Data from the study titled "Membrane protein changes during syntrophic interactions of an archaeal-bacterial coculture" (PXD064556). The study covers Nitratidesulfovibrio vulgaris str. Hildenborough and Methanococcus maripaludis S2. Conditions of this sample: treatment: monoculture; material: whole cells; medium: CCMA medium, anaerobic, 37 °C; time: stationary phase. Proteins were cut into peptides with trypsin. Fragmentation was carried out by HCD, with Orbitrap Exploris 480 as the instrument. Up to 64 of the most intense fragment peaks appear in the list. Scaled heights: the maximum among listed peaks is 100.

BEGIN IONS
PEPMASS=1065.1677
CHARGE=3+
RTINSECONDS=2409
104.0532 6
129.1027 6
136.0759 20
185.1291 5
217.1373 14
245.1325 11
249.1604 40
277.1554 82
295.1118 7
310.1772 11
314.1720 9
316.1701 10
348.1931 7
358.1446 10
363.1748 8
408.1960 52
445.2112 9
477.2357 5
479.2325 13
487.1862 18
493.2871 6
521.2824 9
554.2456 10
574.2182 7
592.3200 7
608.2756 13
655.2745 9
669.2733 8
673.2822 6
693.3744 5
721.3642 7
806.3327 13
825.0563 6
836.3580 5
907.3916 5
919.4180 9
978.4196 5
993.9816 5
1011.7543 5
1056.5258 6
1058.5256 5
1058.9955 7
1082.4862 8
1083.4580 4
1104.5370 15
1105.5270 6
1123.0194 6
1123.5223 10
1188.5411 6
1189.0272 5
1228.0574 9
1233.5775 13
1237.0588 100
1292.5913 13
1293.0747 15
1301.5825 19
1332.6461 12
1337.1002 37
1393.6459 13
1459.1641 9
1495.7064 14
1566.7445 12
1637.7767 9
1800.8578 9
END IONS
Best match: LYMIAEPMEESVYAAYVEGKLHDEDYK
Confidence in the match: 99%
Chemical formula: C144H213N31O47S2 | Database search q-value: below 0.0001 | From protein: Elongation factor 2 (fusA, Q6LXI2) | Protein's organism: Methanococcus maripaludis | Neutral mass: 3192.481 Da | Residues whose order the peaks leave open: L1-Y2, S11-V12, G19-K20, E24-D25, Y26-K27
Fragment annotation:
- imm M, 104.05
- y(1)-H2O+, 129.10
- imm Y, 136.08
- IA internal, 185.13
- MI-CO internal, 217.14
- MI internal, 245.13
- a(2)+, 249.16
- b(2)+, 277.16
- YM internal, 295.11
- y(2)+, 310.18
- IAE internal, 314.17
- MIA internal, 316.17
- EPM internal, 358.14
- b(3)+, 408.20
- MIAE internal, 445.21
- YMIA internal, 479.23
- EPME internal, 487.19
- a(4)+, 493.29
- b(4)+, 521.28
- y(4)+, 554.25
- PMEES internal, 574.22
- b(5)+, 592.32
- y(5)+, 669.27
- b(6)+, 721.36
- y(6)+, 806.33
- y(7)+, 919.42
- y(17)++, 993.98
- y(9)+, 1104.54
- y(19)++, 1123.02
- y(19)++ M+1, 1123.52
- y(20)++, 1188.54
- y(21)-H2O++, 1228.06
- y(10)+, 1233.58
- y(21)++, 1237.06
- y(22)-H2O++, 1292.59
- y(22)-NH3++, 1293.07
- y(22)++, 1301.58
- y(11)+, 1332.65
- y(23)++, 1337.10
- b(12)+, 1393.65
- y(25)++, 1459.16
- y(12)+, 1495.71
- y(13)+, 1566.74
- y(14)+, 1637.78
- y(15)+, 1800.86